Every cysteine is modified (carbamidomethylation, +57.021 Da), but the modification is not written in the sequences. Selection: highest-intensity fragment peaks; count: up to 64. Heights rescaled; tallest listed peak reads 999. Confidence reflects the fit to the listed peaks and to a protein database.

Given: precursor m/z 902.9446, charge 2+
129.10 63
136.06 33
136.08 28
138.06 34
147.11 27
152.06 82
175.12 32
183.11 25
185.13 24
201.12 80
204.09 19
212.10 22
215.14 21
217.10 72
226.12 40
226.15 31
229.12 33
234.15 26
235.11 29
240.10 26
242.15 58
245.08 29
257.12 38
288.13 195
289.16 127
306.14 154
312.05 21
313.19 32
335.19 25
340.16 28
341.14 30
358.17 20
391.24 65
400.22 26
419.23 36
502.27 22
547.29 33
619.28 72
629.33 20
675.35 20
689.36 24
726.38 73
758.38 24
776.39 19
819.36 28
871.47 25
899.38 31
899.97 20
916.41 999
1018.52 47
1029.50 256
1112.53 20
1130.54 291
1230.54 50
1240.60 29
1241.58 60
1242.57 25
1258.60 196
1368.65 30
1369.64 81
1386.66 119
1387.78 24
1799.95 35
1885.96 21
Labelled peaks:
y1	175.12
y2	289.16
y5	619.28
y7	819.36
y8	916.41
y9	1029.50
y10	1130.54
y11	1258.60
y12	1386.66
b2	235.11
b3	306.14
b4	419.23
b5	547.29
b6	675.35
b7	776.39
y8-NH3	899.38
y10-H2O	1112.53
y11-H2O	1240.60
y11-NH3	1241.58
y12-H2O	1368.65
y12-NH3	1369.64
b2-H2O	217.10
b3-H2O	288.13
b7-H2O	758.38
b8-H2O	871.47
a4	391.24
int. AL	185.13
int. TL	215.14
int. LQ	242.15
int. QQ	257.12
int. ALQ	313.19
int. SALQ	400.22
Peptide matches:
1. FSALQQTLPAENTDNR, 0.99
Monoisotopic mass: 1803.8751 Da
Bond coverage: 11 of 15
From protein: Eukaryotic translation initiation factor 4 gamma 1 (Eif4g1, Q6NZJ6)
Location: 1125-1140

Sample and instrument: The sample was obtained from Mus musculus. Sample details: strain: NOD; material: pancreatic islets. The proteins underwent trypsin digestion. Instrument for these spectra: timsTOF. Note that fragments of known charge are reported as if singly charged.